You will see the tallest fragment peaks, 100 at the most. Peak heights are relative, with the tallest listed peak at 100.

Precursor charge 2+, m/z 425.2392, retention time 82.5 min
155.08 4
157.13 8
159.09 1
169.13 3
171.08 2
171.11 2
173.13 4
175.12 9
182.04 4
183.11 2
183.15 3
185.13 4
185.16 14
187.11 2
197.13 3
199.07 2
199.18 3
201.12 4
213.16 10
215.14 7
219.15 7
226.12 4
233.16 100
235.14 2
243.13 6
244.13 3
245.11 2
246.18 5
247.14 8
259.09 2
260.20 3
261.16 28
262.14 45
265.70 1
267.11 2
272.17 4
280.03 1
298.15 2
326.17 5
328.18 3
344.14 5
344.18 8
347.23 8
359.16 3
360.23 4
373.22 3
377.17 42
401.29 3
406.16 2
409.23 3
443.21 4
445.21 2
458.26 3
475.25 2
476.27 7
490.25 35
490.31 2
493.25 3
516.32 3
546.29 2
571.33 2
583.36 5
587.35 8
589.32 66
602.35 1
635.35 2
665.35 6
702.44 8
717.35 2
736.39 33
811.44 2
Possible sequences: {"LFVIDDK": "very high"}
Error: -0.6 ppm | Intensity explained: 69% | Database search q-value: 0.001 | Protein: Peroxiredoxin (aq_858, O67024) | Organism: Aquifex aeolicus | Specificity: one end was not made by the enzyme | Order taken from the database: D6-K7
Peak annotations:
VI-CO internal 185.16
VI internal 213.16
FV-CO internal 219.15
a2 233.16
y2-H2O 244.13
y2-NH3 245.11
FV internal 247.14
b2 261.16
y2 262.14
VID internal 328.18
IDD internal 344.14
y3-H2O 359.16
b3 360.23
y3 377.17
VIDD internal 443.21
FVID internal 475.25
y4 490.25
y5 589.32
y6 736.39

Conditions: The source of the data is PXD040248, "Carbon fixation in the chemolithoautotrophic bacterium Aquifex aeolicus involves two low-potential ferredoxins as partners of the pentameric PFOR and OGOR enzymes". The sample under study is from Aquifex aeolicus. Digestion protease: trypsin. Precursors were fragmented using HCD; instrument: Q Exactive.